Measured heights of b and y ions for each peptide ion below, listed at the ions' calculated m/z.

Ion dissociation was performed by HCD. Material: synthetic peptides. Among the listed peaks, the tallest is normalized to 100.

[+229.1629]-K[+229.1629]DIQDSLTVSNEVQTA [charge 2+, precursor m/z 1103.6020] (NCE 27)
191.103 1 y2 | 319.161 13 y3 | 418.230 3 y4
587.428 4 b1 | 661.315 2 y6 | 680.398 12 b8^2
702.455 9 b2 | 729.932 23 b9^2 | 748.347 6 y7
773.448 13 b10^2 | 815.539 3 b3 | 830.470 16 b11^2
847.416 2 y8 | 894.991 100 b12^2 | 943.598 4 b4
944.525 86 b13^2 | 948.463 2 y9 | 1008.554 74 b14^2
1058.625 21 b5 | 1059.078 31 b15^2 | 1145.657 4 b6
1148.579 3 y11 | 1258.741 10 b7 | 1359.788 7 b8
1458.857 12 b9 | 1545.889 3 b10 | 1788.974 2 b12
1888.043 2 b13

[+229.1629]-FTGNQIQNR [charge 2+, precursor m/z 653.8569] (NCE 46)
175.119 87 y1 | 289.162 21 y2 | 377.239 62 b1
417.220 17 y3 | 478.286 47 b2 | 530.305 15 y4
535.308 60 b3 | 649.351 100 b4 | 658.363 8 y5
772.406 4 y6 | 777.409 62 b5 | 829.427 15 y7
890.493 5 b6 | 930.475 13 y8

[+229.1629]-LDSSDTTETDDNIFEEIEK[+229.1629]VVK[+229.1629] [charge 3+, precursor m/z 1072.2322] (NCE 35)
343.254 36 b1 | 376.276 100 y1 | 458.281 72 b2
466.339 31 y4^2 | 475.344 43 y2 | 530.860 16 y5^2
545.313 12 b3 | 574.413 29 y3 | 587.402 33 y6^2
632.345 11 b4 | 651.924 17 y7^2 | 716.445 16 y8^2
747.372 69 b5 | 789.979 26 y9^2 | 846.521 9 y10^2
848.420 25 b6 | 903.542 38 y11^2 | 931.670 20 y4
949.468 25 b7 | 961.056 27 y12^2 | 1018.569 7 y13^2
1060.713 28 y5 | 1069.093 10 y14^2 | 1078.510 40 b8
1133.615 8 y15^2 | 1173.797 22 y6 | 1179.558 10 b9
1184.138 7 y16^2 | 1234.662 24 y17^2 | 1294.585 26 b10
1302.840 18 y7 | 1321.142 16 b19^2 | 1370.676 15 b20^2
1379.208 9 y20^2 | 1431.882 19 y8 | 1523.655 21 b12
1578.951 14 y9 | 1636.739 8 b13

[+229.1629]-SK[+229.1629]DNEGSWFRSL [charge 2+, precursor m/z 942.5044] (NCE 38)
317.202 11 b1 | 375.235 9 y3 | 522.303 11 y4
545.301 7 b6^2 | 588.817 39 b7^2 | 674.460 8 b2
681.856 38 b8^2 | 708.383 11 y5 | 755.391 27 b9^2
784.407 7 y11^2 | 789.487 86 b3 | 795.415 8 y6
833.441 54 b10^2 | 852.436 69 y7 | 876.957 24 b11^2
903.530 15 b4 | 981.479 8 y8 | 1032.573 26 b5
1089.594 9 b6 | 1095.522 100 y9 | 1176.626 13 b7
1210.549 13 y10

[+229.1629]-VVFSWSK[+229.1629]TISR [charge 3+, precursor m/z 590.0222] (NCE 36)
175.119 93 y1 | 262.151 14 y2 | 329.239 77 b1
375.235 9 y3 | 417.274 4 y5^2 | 428.307 51 b2
460.790 11 y6^2 | 476.283 14 y4 | 553.830 13 y7^2
575.375 54 b3 | 597.346 20 y8^2 | 646.892 43 b7^2
662.407 58 b4 | 670.880 46 y9^2 | 697.416 54 b8^2
720.414 100 y10^2 | 753.958 24 b9^2 | 797.474 60 b10^2
833.541 4 y5 | 848.487 10 b5 | 920.573 14 y6
935.519 6 b6 | 1106.652 10 y7 | 1193.684 18 y8
1340.752 11 y9 | 1439.821 11 y10

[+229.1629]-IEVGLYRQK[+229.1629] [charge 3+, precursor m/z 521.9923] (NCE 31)
343.254 24 b1 | 376.276 92 y1 | 412.253 12 y4^2
472.297 61 b2 | 497.306 15 y6^2 | 504.334 88 y2
530.821 63 b7^2 | 546.840 100 y7^2 | 571.365 19 b3
594.851 35 b8^2 | 611.361 76 y8^2 | 628.387 95 b4
741.471 99 b5 | 904.534 18 b6

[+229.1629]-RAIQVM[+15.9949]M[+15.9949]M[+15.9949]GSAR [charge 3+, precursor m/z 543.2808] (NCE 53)
175.119 88 y1 | 193.639 44 b1^2 | 229.158 24 b2^2
246.156 31 y2 | 269.126 2 y5^2 | 285.700 21 b3^2
333.188 12 y3 | 349.729 100 b4^2 | 386.271 25 b1
390.210 60 y4 | 399.263 39 b5^2 | 457.308 16 b2
472.781 10 b6^2 | 537.245 3 y5 | 570.393 37 b3
698.451 25 b4 | 797.519 7 b5

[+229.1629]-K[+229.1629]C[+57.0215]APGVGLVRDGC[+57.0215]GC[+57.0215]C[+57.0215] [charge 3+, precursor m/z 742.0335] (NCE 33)
179.048 43 y1 | 294.218 13 b1^2 | 339.079 16 y2
374.233 34 b2^2 | 396.101 5 y3 | 409.752 100 b3^2
458.278 5 b4^2 | 486.789 39 b5^2 | 536.323 49 b6^2
564.834 25 b7^2 | 587.428 7 b1 | 621.376 33 b8^2
670.910 13 b9^2 | 703.802 14 y13^2 | 747.459 7 b2
748.960 5 b10^2 | 806.474 14 b11^2 | 818.496 16 b3
834.985 4 b12^2 | 884.281 9 y7 | 943.511 6 b14^2
983.349 8 y8 | 1023.526 7 b15^2 | 1096.433 5 y9
1153.455 28 y10 | 1252.523 5 y11 | 1309.545 9 y12
1406.597 21 y13 | 1477.635 4 y14

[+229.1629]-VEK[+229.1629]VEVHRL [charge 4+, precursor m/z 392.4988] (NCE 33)
213.135 12 y3^2 | 262.669 6 y4^2 | 288.203 7 y2
329.239 18 b1 | 408.273 100 b3^2 | 425.262 38 y3
427.264 1 b7^3 | 457.807 36 b4^2 | 522.329 37 b5^2
524.330 20 y4 | 555.353 2 y7^2 | 571.863 2 b6^2
619.875 2 y8^2 | 653.373 14 y5 | 752.441 2 y6

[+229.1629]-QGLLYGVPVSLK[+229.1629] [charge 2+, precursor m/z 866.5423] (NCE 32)
358.229 23 b1 | 376.276 29 y1 | 415.250 12 b2
489.360 10 y2 | 528.334 35 b3 | 576.392 23 y3
641.418 38 b4 | 675.460 2 y4 | 772.513 100 y5
804.482 24 b5 | 861.503 36 b6 | 871.581 7 y6
928.603 30 y7 | 960.572 59 b7 | 1057.624 1 b8
1091.666 25 y8 | 1156.693 7 b9 | 1204.750 15 y9
1243.725 4 b10 | 1317.834 3 y10 | 1356.809 4 b11
1374.856 11 y11

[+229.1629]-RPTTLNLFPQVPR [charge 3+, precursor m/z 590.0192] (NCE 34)
175.119 6 y1 | 193.639 1 b1^2 | 272.172 9 y2
292.690 2 b3^2 | 298.679 24 y5^2 | 343.213 4 b4^2
371.240 6 y3 | 372.214 4 y6^2 | 386.271 5 b1
399.755 5 b5^2 | 456.777 41 b6^2 | 513.319 53 b7^2
586.853 48 b8^2 | 596.352 100 y5 | 635.379 2 b9^2
685.419 5 b4 | 699.409 13 b10^2 | 743.420 20 y6
748.943 7 b11^2 | 797.469 1 b12^2 | 798.503 2 b5
856.504 7 y7 | 912.546 8 b6 | 970.547 5 y8
1025.630 8 b7 | 1083.631 2 y9 | 1172.699 5 b8

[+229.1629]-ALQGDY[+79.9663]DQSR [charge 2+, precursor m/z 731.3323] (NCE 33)
175.119 31 y1 | 262.151 15 y2 | 301.207 53 b1
390.210 100 y3 | 414.291 44 b2 | 505.237 3 y4
542.350 42 b3 | 599.371 7 b4 | 714.398 58 b5
748.266 43 y5 | 863.293 3 y6 | 920.315 23 y7
957.428 6 b6 | 1048.373 2 y8 | 1072.455 37 b7
1161.457 14 y9 | 1200.514 8 b8 | 1287.546 8 b9

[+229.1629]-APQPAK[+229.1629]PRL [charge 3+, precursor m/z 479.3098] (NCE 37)
132.102 1 y1 | 288.203 1 y2 | 301.207 100 b1
371.760 1 y4^2 | 385.256 20 y3 | 398.260 6 b2
407.279 1 y5^2 | 455.805 32 y6^2 | 519.835 5 y7^2
526.337 88 b6^2 | 568.361 78 y8^2 | 694.409 3 b5
742.514 2 y4 | 813.551 2 y5 | 910.604 23 y6
1038.662 2 y7 | 1135.715 2 y8